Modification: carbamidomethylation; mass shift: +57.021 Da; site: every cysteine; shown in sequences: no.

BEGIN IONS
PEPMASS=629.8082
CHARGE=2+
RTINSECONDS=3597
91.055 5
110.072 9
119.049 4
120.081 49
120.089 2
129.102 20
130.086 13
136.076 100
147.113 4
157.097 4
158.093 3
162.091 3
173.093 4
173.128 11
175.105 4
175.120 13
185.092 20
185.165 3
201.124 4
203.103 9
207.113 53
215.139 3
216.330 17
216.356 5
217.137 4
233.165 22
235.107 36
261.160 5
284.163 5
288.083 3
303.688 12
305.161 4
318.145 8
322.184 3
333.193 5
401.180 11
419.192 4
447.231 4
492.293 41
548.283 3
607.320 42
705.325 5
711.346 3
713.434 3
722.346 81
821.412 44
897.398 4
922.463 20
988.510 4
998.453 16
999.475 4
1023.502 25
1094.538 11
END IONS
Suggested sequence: IFTGEYTNWK 99%
Mods: none | Molecular formula: C60H83N13O17 | Backbone bonds with an ion: 6 of 9 | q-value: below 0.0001 | Species: Streptococcus mutans | Order not fixed by the main ion series: I1-F2, G4-Y6
Matched peaks:
| m/z | ion |
|---|---|
| 120.081 | imm F |
| 129.102 | y1-H2O |
| 130.086 | y1-NH3 |
| 136.076 | imm Y |
| 147.113 | y1 |
| 233.165 | a2 |
| 261.160 | b2 |
| 333.193 | y2 |
| 447.231 | y3 |
| 548.283 | y4 |
| 711.346 | b6 |
| 897.398 | y7 |
| 998.453 | y8 |

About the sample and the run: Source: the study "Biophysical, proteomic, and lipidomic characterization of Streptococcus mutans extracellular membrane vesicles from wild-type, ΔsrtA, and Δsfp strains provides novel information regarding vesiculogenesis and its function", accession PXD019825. Sample: Streptococcus mutans serotype C. The sample: material: cytoplasmic membrane; medium: Terleckyj defined medium; genotype: wild type. Proteolysis was carried out with trypsin. The instrument used was Q Exactive HF.